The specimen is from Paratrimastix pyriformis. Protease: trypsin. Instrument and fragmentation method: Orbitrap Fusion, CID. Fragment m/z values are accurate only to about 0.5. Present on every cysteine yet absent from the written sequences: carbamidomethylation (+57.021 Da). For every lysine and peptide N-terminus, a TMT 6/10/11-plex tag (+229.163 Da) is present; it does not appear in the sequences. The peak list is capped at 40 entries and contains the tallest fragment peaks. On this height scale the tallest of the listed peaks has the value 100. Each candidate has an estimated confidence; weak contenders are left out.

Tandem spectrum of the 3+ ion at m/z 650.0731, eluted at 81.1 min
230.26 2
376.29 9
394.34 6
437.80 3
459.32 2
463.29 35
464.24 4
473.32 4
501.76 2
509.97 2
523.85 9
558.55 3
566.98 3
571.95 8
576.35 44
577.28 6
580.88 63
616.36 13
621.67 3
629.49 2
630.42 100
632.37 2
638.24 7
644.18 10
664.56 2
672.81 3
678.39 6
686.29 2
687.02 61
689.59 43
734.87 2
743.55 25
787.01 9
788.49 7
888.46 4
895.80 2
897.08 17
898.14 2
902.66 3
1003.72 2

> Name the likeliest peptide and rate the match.
KAESATNVILSK
Assignment confidence: firm, 98%

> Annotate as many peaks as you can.
376.29 y1; 394.34 b3^2+; 437.80 b4^2+; 463.29 y2; 464.24 y2 isotope; 473.32 b5^2+; 523.85 b6^2+; 571.95 b7-H2O^2+; 576.35 y3; 577.28 y3 isotope; 580.88 b7^2+; 630.42 a2 or b8^2+; 644.18 precursor-H2O^3+; 687.02 b9^2+; 689.59 y4; 743.55 b10^2+; 787.01 b11^2+; 788.49 y5; 902.66 y6; 1003.72 y7